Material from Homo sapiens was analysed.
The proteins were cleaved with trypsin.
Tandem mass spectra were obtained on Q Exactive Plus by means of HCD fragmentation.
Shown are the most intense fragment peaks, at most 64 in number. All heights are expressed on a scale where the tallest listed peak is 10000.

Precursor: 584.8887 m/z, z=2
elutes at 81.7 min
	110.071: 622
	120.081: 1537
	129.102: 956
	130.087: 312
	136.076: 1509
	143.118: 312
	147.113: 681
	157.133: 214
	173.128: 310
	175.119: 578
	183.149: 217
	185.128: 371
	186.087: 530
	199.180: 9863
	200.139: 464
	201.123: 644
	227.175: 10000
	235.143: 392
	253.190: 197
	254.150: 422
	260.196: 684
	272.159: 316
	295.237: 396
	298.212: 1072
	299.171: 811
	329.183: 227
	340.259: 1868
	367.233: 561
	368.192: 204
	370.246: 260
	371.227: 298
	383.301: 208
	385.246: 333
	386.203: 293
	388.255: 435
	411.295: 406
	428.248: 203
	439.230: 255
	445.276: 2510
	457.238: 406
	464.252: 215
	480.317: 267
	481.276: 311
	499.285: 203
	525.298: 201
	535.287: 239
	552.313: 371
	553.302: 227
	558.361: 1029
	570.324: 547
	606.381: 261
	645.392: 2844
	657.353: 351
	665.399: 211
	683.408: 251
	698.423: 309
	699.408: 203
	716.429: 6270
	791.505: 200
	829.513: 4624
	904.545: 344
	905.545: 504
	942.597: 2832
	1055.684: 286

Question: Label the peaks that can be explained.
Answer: 129.102 = y1-H2O, 130.087 = y1-NH3, 147.113 = y1, 157.133 = int. IA-CO, 173.128 = int. SI-CO, 185.128 = int. IA, 186.087 = int. GQ, 199.180 = a2, 201.123 = int. SI, 227.175 = b2, 254.150 = int. IAS-H2O, 260.196 = y2, 272.159 = int. IAS, 298.212 = int. IIA, 299.171 = int. IGQ, 329.183 = int. ASIG, 340.259 = b3, 370.246 = y3-H2O, 371.227 = y3-NH3, 385.246 = int. IIAS, 386.203 = int. SIGQ, 388.255 = y3, 411.295 = int. LIIA, 428.248 = y4-NH3, 445.276 = y4, 558.361 = y5, 645.392 = y6, 698.423 = y7-H2O, 699.408 = y7-NH3, 716.429 = y7, 829.513 = y8, 942.597 = y9, 1055.684 = y10

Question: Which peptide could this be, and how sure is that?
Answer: LLIIASIGQLK [secure]

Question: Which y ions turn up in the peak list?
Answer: y1, y2, y3, y4, y5, y6, y7, y8, y9 and y10.

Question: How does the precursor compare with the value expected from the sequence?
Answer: Calculated m/z 584.8868 implies an error of +3.2 ppm.